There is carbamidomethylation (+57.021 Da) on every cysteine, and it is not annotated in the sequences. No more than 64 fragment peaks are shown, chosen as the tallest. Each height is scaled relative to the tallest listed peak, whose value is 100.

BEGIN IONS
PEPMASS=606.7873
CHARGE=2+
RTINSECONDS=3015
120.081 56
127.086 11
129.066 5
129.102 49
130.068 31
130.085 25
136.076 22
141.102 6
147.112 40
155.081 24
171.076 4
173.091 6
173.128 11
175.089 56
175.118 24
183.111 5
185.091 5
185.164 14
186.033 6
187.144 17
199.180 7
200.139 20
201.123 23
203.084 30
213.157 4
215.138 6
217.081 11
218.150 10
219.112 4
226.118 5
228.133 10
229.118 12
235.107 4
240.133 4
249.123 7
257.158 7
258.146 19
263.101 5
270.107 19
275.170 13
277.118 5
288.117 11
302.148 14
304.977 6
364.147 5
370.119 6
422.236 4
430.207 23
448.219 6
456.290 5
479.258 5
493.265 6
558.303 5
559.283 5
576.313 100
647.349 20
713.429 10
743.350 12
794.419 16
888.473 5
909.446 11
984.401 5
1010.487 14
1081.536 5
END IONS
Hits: {"MATDFAPGFQK": "99%"}
Modifications: none; Error: -3.7 ppm; Matched intensity: 66%; Bonds covered: 10 of 10
Fragment matches:
147.112	y1+
275.170	y2+
422.236	y3+
479.258	y4+
576.313	y5+
647.349	y6+
794.419	y7+
909.446	y8+
1010.487	y9+
1081.536	y10+
203.084	b2+
129.102	y1-H2O+
130.085	y1-NH3+
257.158	y2-H2O+
258.146	y2-NH3+
559.283	y5-NH3+
175.089	a2+
127.086	internal PG-CO
155.081	internal PG
173.091	internal AT
217.081	internal TD
219.112	internal FA
226.118	internal APG
235.107	internal DF-CO
263.101	internal DF
270.107	internal ATD-H2O
288.117	internal ATD
302.148	internal PGF
364.147	internal TDF
430.207	internal PGFQ
120.081	Imm-F

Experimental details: The biological material was derived from Mus musculus. Lysis in urea/thiourea/SDS buffer, DTT reduction, IAM alkylation, trypsin digestion; high-pH reversed-phase fractionation into five fractions; Ultimate 3000 nanoLC with Q Exactive HF data-dependent MS/MS. Experimental condition: material: male germ cells; fraction: fraction 3. Protease used: trypsin. These are HCD spectra acquired on Q Exactive HF.